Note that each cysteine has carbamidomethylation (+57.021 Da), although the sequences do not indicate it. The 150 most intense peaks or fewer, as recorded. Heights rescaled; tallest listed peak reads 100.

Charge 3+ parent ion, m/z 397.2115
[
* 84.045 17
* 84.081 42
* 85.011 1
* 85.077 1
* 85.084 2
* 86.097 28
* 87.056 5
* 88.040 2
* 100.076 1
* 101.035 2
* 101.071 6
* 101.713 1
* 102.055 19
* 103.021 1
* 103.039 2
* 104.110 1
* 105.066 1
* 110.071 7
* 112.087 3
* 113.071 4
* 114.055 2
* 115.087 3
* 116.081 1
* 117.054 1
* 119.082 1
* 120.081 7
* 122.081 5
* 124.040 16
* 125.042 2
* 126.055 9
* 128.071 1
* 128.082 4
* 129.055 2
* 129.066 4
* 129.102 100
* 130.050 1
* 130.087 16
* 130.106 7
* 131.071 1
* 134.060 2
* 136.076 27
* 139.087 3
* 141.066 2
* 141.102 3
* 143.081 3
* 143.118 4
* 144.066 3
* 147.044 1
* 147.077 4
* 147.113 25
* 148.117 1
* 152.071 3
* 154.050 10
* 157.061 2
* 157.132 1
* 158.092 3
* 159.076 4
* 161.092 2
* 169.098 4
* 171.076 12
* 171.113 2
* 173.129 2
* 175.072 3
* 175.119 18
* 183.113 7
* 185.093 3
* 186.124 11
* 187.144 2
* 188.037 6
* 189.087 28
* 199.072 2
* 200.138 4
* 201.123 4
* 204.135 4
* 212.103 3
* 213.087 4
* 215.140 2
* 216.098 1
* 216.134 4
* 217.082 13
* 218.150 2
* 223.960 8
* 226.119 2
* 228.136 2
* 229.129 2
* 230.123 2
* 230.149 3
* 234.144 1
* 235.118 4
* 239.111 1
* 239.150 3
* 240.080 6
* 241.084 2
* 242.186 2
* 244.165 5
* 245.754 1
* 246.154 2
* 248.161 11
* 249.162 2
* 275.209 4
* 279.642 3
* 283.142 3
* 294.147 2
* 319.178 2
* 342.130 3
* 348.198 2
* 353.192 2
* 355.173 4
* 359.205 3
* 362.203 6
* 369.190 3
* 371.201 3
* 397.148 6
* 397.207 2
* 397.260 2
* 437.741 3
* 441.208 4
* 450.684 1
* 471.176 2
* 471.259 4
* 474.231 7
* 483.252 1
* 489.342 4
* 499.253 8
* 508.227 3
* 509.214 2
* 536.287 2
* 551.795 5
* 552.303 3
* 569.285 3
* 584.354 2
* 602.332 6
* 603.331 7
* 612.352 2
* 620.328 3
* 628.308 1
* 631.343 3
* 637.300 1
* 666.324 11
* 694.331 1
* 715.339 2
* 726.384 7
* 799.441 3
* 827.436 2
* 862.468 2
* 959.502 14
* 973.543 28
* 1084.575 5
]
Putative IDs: {"SEVRDQINTK": "99%"}
Mods: none | Elemental formula: C48H84N16O19 | Calculated monoisotopic mass: 1188.6099 Da | Mass error: +2.4 ppm | Cleavages seen: 8 of 9 | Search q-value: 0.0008 | Protein: RuvB-like protein 2 (RVB2, Q12464) | Position in protein: 267-276 | Taxon: Saccharomyces cerevisiae | Observed mass: 1188.613 Da
Fragment ions: 84.045 (E-18 immonium); 84.081 (K-17 immonium); 85.084 (K-17 immonium iso1); 86.097 (L/I immonium); 87.056 (N immonium); 88.040 (D immonium); 101.071 (Q immonium); 102.055 (E immonium); 112.087 (R-17 immonium); 129.102 (y1-18); 130.087 (y1-17); 130.106 (y1-18 iso1); 147.113 (y1); 148.117 (y1 iso1); 189.087 (a2); 199.072 (b2-18); 217.082 (b2); 230.149 (y2-18); 248.161 (y2); 249.162 (y2 iso1); 294.147 (b5(2+)); 362.203 (y3); 371.201 (int VRD); 437.741 (y7(2+)); 551.795 (y9(2+)); 715.339 (b6); 973.543 (y8); 1084.575 (y9-18)

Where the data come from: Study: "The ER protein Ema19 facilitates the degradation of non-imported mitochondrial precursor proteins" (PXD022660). Species in the dataset: Chlamydomonas reinhardtii and Saccharomyces cerevisiae. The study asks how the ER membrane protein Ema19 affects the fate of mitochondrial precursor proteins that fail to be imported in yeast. Conditions of this sample: material: cell lysate; medium: full medium with 2% glucose; extract: GFP-Trap co-immunoprecipitation, on-bead tryptic digest. Digested with trypsin. Data acquired on Q Exactive HF. Where isotope peaks gave a fragment's charge, it was converted to its singly charged m/z.